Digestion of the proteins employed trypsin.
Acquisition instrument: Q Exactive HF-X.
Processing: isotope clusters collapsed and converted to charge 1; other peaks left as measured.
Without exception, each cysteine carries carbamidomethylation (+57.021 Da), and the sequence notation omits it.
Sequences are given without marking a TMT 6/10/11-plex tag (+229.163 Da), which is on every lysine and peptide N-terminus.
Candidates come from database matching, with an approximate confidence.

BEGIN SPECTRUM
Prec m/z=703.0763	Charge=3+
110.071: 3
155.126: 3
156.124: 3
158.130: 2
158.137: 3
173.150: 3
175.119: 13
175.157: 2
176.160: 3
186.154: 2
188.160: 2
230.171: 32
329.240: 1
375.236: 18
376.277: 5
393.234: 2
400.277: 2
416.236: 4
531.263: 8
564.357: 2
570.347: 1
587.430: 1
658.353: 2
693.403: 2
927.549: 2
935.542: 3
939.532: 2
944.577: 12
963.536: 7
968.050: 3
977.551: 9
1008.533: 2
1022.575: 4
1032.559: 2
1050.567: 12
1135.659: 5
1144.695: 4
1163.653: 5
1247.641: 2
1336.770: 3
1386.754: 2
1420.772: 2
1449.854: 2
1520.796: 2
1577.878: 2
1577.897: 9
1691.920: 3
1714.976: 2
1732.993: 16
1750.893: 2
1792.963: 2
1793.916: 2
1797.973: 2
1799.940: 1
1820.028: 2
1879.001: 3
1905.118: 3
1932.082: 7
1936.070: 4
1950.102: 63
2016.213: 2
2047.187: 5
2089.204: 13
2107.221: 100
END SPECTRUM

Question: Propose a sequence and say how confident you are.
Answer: KCSESIPKDSLR (prob. 99%)

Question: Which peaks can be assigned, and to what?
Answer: 175.119 y1; 230.171 whole tag; 375.236 y3; 570.347 PKD internal; 587.430 b1; 927.549 y6-NH3; 935.542 a4; 944.577 y6; 963.536 b4; 1022.575 a5; 1032.559 b5-H2O; 1050.567 b5; 1135.659 a6; 1144.695 y8; 1163.653 b6; 1520.796 y11; 1714.976 b9-H2O; 1732.993 b9; 1820.028 b10; 2107.221 parent